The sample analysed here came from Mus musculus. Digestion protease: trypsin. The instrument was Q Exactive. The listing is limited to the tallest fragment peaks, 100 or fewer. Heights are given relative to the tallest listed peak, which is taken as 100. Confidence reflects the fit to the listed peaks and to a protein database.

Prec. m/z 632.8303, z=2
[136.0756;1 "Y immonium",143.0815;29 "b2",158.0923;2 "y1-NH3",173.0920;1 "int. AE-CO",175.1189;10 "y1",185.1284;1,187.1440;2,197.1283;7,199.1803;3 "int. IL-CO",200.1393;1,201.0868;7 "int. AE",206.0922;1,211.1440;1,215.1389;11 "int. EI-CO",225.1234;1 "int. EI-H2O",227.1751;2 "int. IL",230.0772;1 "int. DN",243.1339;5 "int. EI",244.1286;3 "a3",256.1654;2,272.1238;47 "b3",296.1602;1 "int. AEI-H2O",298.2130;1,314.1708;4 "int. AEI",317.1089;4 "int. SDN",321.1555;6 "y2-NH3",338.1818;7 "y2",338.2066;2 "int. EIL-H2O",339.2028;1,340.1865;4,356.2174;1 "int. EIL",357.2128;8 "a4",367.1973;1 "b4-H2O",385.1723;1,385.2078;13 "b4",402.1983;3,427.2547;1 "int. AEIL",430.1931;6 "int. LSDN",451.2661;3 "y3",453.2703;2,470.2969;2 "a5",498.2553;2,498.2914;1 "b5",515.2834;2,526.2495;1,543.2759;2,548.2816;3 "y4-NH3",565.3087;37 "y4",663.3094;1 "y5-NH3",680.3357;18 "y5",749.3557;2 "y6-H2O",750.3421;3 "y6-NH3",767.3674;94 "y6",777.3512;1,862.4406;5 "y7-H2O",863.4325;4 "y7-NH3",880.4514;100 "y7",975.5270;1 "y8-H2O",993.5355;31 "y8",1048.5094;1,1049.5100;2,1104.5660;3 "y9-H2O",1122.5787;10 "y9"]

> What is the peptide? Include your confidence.
AAEILSDNIYR
Confidence: very high, 99%

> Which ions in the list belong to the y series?
y1, y2, y3, y4, y5, y6, y7, y8 and y9.

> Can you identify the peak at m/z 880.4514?
The annotation at m/z 880.4514 is y7, which stands for the last 7 residues (LSDNIYR), charge 1+.